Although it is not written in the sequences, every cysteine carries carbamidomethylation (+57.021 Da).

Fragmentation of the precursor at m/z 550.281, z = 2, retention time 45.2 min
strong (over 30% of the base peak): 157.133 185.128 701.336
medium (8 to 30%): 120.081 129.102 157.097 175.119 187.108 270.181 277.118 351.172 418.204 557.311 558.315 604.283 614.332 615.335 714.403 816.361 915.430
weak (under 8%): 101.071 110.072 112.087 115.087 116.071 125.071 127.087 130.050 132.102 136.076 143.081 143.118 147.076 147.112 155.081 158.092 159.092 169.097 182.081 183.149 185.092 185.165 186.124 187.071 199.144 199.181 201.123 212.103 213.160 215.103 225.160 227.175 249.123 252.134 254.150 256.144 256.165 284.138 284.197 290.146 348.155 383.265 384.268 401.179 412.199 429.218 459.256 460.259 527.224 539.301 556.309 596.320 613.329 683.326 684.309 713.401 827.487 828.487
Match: AIVDPWQDR (0.99)
Calculated monoisotopic mass: 1098.5458 Da | Matched intensity: 60% | Bond coverage: 7 of 8 | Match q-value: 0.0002 | Protein's organism: Synechococcus elongatus | Neutral mass: 1098.547 Da
Annotated peaks: 701.336 is y5, 157.133 is a2, 185.128 is b2, 175.119 is y1, 351.172 is y5(2+), 604.283 is y4, 816.361 is y6, 915.430 is y7, 187.108 is internal VD-28, 418.204 is y3, 284.138 is internal PW, 215.103 is internal VD, 684.309 is y5-17, 185.165 is internal IV-28, 159.092 is immonium W, 401.179 is y3-17, 256.144 is internal PW-28, 412.199 is internal PWQ, 158.092 is y1-17, 112.087 is immonium R-17, 213.160 is internal IV, 290.146 is y2, 284.197 is b3, 683.326 is y5-18, 527.224 is internal DPWQ, 101.071 is immonium Q

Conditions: Taxonomy: Synechococcus elongatus PCC 7942 = FACHB-805. Isolated thylakoid membranes digested in-solution with trypsin (Rapigest, ammonium bicarbonate), C18 StageTip desalting; nanoLC-MS/MS on a Q Exactive in data-dependent top-10 mode; label-free quantification in Progenesis QI. The sample: strain: PCC 7942; material: isolated thylakoid membranes; genotype: wild type; medium: BG11; treatment: growth light (40 µmol photons m-2 s-1); time: 14 days. Digestion enzyme: trypsin. MS used: Q Exactive.